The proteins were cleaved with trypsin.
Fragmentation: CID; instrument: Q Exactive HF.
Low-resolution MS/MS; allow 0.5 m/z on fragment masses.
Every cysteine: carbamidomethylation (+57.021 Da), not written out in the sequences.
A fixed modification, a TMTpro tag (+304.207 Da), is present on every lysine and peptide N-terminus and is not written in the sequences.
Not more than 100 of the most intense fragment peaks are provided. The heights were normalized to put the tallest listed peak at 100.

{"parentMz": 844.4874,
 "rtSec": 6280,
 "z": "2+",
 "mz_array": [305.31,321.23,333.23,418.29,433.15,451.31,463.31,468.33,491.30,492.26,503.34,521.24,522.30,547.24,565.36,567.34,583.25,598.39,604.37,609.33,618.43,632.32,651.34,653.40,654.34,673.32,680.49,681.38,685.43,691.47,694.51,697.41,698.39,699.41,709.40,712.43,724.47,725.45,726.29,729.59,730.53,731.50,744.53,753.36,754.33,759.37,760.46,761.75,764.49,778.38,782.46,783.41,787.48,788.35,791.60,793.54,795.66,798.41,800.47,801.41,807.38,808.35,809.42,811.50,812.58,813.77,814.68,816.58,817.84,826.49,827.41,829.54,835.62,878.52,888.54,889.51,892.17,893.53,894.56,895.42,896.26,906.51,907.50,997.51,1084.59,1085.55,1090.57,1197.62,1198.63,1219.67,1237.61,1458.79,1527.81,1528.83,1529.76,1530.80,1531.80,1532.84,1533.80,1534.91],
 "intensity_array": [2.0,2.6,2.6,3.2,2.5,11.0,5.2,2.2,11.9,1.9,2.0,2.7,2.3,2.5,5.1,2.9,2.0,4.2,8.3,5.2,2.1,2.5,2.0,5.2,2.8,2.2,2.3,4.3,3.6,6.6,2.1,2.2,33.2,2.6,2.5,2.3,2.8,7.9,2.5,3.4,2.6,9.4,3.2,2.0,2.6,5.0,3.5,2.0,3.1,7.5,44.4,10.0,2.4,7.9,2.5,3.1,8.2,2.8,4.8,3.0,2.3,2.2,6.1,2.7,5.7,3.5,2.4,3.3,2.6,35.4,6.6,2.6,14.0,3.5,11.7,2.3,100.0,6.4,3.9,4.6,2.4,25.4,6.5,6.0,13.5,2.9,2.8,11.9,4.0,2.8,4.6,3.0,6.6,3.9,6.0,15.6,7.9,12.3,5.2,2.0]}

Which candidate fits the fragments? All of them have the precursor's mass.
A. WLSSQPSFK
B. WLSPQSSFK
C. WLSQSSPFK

The answer is A, WLSSQPSFK. How many b and y ions does each candidate match? 14 for A, 12 for B and 12 for C.

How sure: near certain
Peak identities: 451.31 is y(1); 598.39 is y(2); 685.43 is y(3); 782.46 is y(4); 997.51 is y(6); 1084.59 is y(7); 1197.62 is y(8); 491.30 is b(1); 604.37 is b(2); 691.47 is b(3); 778.38 is b(4); 906.51 is b(5); 1090.57 is b(7); 1237.61 is b(8); 764.49 is y(4)-H2O; 893.53 is y(5)-NH3; 673.32 is b(3)-H2O; 888.54 is b(5)-H2O; 1219.67 is b(8)-H2O; 463.31 is a(1); 878.52 is a(5); 835.62 is parent-H2O^2; 492.26 is b(1) isotope; 783.41 is y(4) isotope; 894.56 is y(5)-NH3 isotope; 907.50 is b(5) isotope; 1085.55 is y(7) isotope; 1198.63 is y(8) isotope